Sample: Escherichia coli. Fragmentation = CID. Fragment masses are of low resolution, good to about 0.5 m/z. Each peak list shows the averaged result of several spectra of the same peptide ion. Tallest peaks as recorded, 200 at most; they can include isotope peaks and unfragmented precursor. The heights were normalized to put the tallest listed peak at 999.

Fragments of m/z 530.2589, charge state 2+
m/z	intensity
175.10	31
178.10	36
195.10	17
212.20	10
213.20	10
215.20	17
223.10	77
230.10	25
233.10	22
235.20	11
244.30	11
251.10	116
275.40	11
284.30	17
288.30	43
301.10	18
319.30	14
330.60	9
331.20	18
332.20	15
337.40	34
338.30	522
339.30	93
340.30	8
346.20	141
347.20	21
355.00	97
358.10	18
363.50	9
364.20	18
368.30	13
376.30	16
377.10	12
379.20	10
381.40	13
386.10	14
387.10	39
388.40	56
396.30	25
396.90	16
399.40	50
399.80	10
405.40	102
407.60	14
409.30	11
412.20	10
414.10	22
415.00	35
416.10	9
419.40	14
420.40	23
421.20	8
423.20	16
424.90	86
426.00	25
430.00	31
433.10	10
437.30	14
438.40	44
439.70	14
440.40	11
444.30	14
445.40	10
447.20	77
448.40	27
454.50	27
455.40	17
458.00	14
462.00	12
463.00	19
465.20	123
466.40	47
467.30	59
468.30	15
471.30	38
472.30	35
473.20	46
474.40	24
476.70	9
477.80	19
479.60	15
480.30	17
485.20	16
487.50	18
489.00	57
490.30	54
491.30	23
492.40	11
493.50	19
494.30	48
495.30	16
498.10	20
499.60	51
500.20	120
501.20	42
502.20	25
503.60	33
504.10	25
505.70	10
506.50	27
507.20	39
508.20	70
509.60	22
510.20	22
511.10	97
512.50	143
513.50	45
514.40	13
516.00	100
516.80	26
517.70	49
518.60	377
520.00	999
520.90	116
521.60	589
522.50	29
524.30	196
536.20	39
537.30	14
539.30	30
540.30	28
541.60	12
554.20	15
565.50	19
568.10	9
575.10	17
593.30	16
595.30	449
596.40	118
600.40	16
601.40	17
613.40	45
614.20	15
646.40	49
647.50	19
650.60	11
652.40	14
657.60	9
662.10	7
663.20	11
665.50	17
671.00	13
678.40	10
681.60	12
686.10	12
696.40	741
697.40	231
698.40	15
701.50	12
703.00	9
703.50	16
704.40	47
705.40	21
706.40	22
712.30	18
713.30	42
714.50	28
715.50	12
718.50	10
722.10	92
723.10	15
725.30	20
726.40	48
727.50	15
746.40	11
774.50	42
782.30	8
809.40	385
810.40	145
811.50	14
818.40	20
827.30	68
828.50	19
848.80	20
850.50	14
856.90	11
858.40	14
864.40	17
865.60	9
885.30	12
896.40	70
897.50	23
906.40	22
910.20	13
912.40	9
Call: YSITAGEYR, probability 0.99
Elemental formula: C47H70N12O16; Theoretical neutral mass: 1058.5033 Da; Protein match: Outer membrane usher protein FimD (fimD, P30130); Taxon: Escherichia coli
Peak labels: y1 175.10, y2 338.30, y3 467.30, y4 524.30, y5 595.30, y6 696.40, y7 809.40, y7²⁺ 405.40, y8 896.40, b2 251.10, b4 465.20, b5 536.20, y4-NH3 507.20, b2-H2O 233.10, b3-H2O 346.20, b4-H2O 447.20, b7-H2O 704.40, a2 223.10, prec-H2O²⁺ 521.60, b4-H2O M+1 448.40, b4 M+1 466.40, y3 M+1 468.30, b5 M+1 537.30, y5 M+1 596.40, y6 M+1 697.40, b7-H2O M+1 705.40, y7 M+1 810.40, y8 M+1 897.50